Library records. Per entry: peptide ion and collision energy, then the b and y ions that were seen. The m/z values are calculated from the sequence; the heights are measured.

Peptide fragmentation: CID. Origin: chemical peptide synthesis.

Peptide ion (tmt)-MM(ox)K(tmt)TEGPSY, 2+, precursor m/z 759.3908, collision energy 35
269.113 1 y2
361.211 11 b1
366.166 6 y3
423.187 6 y4
483.779 8 b4^2+
508.246 6 b2
548.301 100 b5^2+
552.230 4 y5
576.812 37 b6^2+
579.289 3 y8^2+
625.338 4 b7^2+
653.278 4 y6
668.854 58 b8^2+
865.504 2 b3
966.552 4 b4
1010.536 8 y7
1095.594 9 b5
1152.616 7 b6
1157.571 7 y8

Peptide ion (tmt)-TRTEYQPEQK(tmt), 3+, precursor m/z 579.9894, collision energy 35
244.163 4 b2^2+
252.671 1 y2^2+
294.687 2 b3^2+
331.218 5 b1
359.208 28 b4^2+
365.718 10 y4^2+
376.276 22 y1
429.748 1 y5^2+
440.740 10 b5^2+
487.319 15 b2
504.334 100 y2
511.279 2 y6^2+
553.296 9 b7^2+
588.367 2 b3
617.817 42 b8^2+
626.325 2 y8^2+
633.377 16 y3
681.846 19 b9^2+
704.375 1 y9^2+
717.409 4 b4
730.430 83 y4
858.488 1 y5
880.473 8 b5
1008.531 21 b6
1021.552 7 y6
1234.627 3 b8

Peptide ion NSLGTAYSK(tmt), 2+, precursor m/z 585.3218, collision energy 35
202.082 3 b2
315.166 15 b3
372.188 5 b4
376.276 46 y1
399.732 1 y5^2+
428.242 4 y6^2+
463.308 76 y2
473.235 23 b5
484.784 35 y7^2+
528.300 14 y8^2+
544.273 22 b6
626.371 100 y3
697.408 39 y4
707.336 15 b7
794.368 9 b8
798.456 14 y5
855.477 47 y6
968.561 4 y7